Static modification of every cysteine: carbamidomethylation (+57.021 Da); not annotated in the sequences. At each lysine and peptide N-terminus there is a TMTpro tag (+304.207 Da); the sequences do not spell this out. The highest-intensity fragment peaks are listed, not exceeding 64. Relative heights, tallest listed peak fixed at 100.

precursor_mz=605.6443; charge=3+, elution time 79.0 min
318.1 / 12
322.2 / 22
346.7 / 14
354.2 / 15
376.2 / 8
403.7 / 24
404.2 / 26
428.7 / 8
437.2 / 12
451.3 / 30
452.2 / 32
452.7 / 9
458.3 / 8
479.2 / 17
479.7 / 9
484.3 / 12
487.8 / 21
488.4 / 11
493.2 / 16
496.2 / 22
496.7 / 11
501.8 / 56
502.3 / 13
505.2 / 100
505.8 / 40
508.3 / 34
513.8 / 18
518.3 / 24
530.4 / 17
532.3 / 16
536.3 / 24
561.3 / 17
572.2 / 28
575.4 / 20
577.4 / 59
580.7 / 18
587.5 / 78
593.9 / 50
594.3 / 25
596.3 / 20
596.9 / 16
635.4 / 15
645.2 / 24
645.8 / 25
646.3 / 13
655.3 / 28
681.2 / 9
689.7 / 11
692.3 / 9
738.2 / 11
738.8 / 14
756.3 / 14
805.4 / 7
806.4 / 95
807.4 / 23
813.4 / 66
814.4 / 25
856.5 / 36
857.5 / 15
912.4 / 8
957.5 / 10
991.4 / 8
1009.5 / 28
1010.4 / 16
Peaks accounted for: y2 322.2, y3 437.2, y4 508.3, y5 655.3, y6 756.3, y7 813.4, y8 912.4, y9 1009.5, y9++ 505.2, b1 376.2, b2 536.3, b3 635.4, b4 692.3, b5 806.4, b7++ 501.8, b8++ 530.4, b9++ 580.7, b2-H2O 518.3, b5 isotope 807.4, y7 isotope 814.4, y9 isotope 1010.4
Top candidate: ACVGNPVGTFADFR (confidence 0.99)
Molecular formula: C74[13C]7H124N20[15N]2O23S
Monoisotopic mass: 1813.9106 Da
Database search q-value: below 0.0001
Taxon: Streptomyces formicae

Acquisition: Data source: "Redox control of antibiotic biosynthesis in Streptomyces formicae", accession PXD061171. This one is from Streptomyces formicae. Experimental condition: material: whole-cell biomass; medium: SFM agar; time: 5 days growth. The enzyme used for digestion was trypsin. Peptides were fragmented with CID and the spectra were recorded on Orbitrap Eclipse. Fragment masses are of low resolution, good to about 0.5 m/z.